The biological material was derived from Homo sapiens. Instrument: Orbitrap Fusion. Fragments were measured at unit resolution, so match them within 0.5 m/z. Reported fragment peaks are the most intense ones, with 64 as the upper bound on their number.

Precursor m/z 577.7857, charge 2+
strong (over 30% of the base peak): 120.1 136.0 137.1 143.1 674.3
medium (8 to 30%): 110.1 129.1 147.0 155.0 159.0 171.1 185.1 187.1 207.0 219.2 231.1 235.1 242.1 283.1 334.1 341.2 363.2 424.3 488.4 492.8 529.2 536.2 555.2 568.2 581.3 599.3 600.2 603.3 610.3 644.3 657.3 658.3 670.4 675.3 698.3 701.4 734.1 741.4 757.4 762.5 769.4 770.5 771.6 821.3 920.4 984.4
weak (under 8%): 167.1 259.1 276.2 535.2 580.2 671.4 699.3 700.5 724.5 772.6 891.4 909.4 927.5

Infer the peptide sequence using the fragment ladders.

The precursor at m/z 577.7857 with charge 2+ has a neutral mass of 1153.557 Da.

y ions in order from the C-terminus, measured from water plus a proton (19.018):
y? 155.0: +136.0 = residues left unassigned
y? 242.1: +87.1 = S
y? 341.2: +99.1 = V
y? 488.4: +147.2 = possibly F, or M(+15.99)
y? 603.3: +114.9 = D
y? 674.3: +71.0 = A
y? 821.3: +147.0 = F
y? 984.4: +163.1 = Y
Difference between MH+ and the last y ion: 170.2 = maybe A + V, or G + L/I; order not shown

The b ions, taken from the N-terminus, build up from a proton (1.007):
b2 171.1: +170.1 = maybe A + V, or G + L/I; order not shown
b3 334.1: +163.0 = Y

What the steps support is (170.1 Da)YFAD(147.2 Da)VS(136.0 Da); they leave the rest open.

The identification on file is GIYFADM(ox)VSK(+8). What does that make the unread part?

Gap 170.1 -> GI (170.106)
Gap 147.2 -> M(ox) (147.035)
Gap 136.0 -> K(+8) (136.109)
The whole peptide comes to 1153.557 Da, against 1153.557 measured.

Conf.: 99%
Fragment matches: y(1) 155.0, y(2) 242.1, y(3) 341.2, y(4) 488.4, y(5) 603.3, y(6) 674.3, y(7) 821.3, y(8) 984.4, y(8)(2+) 492.8, b(2) 171.1, b(3) 334.1, b(5)-NH3 535.2, a(2) 143.1, Imm-F 120.1, Imm-Y 136.0, y(6) isotope 675.3